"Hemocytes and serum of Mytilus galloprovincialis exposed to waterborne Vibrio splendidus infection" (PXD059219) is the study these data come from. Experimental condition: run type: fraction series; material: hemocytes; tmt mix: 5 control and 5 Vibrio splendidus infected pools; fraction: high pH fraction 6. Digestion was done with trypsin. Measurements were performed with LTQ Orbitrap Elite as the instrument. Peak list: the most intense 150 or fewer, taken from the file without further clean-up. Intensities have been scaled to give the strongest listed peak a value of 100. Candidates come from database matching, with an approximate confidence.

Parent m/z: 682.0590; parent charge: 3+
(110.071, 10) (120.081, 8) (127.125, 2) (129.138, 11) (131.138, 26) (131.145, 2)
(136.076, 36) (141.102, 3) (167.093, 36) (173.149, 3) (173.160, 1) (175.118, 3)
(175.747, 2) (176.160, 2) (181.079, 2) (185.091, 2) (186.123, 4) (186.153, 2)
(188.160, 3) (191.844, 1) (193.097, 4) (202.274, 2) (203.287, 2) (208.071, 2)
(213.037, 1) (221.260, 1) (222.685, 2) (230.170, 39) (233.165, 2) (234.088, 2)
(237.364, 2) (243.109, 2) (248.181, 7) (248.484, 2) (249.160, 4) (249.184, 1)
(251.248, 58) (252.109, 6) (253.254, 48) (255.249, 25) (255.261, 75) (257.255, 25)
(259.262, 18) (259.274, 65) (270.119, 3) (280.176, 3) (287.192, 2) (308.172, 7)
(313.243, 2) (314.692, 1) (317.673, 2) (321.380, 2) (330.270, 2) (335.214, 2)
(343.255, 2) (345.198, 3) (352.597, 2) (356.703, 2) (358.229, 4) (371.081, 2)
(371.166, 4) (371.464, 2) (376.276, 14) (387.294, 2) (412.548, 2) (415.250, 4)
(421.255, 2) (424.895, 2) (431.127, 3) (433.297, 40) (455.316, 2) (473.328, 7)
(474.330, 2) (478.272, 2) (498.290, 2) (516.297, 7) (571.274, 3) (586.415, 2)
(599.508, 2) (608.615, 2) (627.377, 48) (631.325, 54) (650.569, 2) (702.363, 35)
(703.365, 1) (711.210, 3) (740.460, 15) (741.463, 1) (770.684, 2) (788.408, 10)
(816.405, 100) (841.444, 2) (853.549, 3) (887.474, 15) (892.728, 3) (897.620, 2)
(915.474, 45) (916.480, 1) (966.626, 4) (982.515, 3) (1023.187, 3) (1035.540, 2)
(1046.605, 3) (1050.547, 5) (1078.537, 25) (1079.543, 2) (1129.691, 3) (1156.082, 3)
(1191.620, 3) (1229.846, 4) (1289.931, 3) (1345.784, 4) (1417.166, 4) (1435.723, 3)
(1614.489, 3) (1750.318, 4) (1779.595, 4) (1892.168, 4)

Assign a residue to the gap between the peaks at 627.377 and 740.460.
The residue mass of leucine or isoleucine (L/I) is 113.084, which matches the gap of 113.083.

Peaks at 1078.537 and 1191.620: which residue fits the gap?
The distance between the peaks is 113.083, which fits the residue mass of leucine or isoleucine (L/I), 113.084.

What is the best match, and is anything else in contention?
(+229.16)-GAGTDANVYIILH(+57.02)GK(+229.16)
Probability: 90%
Close rivals: none close

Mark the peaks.
immonium H = 110.07; reporter ion = 127.13; reporter ion = 129.14; reporter ion = 131.14; reporter ion = 131.15; immonium Y = 136.08; intact tag = 230.17; H(+57.02)G internal = 252.11; LH(+57.02)-CO internal = 280.18; b1 = 287.19; LH(+57.02) internal = 308.17; b2 = 358.23; y1 = 376.28; b3 = 415.25; ILH(+57.02) internal = 421.26; y2 = 433.30; b4-H2O = 498.29; b4 = 516.30; y3 = 627.38; b5 = 631.33; b6 = 702.36; b6 13C = 703.37; y4 = 740.46; y4 13C = 741.46; a7 = 788.41; b7 = 816.41; y5 = 853.55; a8 = 887.47; b8 = 915.47; b8 13C = 916.48; y6 = 966.63; a9 = 1050.55; b9 = 1078.54; b9 13C = 1079.54; y7 = 1129.69; b10 = 1191.62

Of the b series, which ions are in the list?
b1, b2, b3, b4, b5, b6, b7, b8, b9 and b10.

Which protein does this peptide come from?
Arachidonate 5-lipoxygenase (MGAL_10B013732, A0A8B6G4S8), residues 129 to 143 (shared; other genes: 2).

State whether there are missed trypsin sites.
None present.

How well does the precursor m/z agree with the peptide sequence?
From the calculated m/z, 682.0579, an error of +1.6 ppm follows.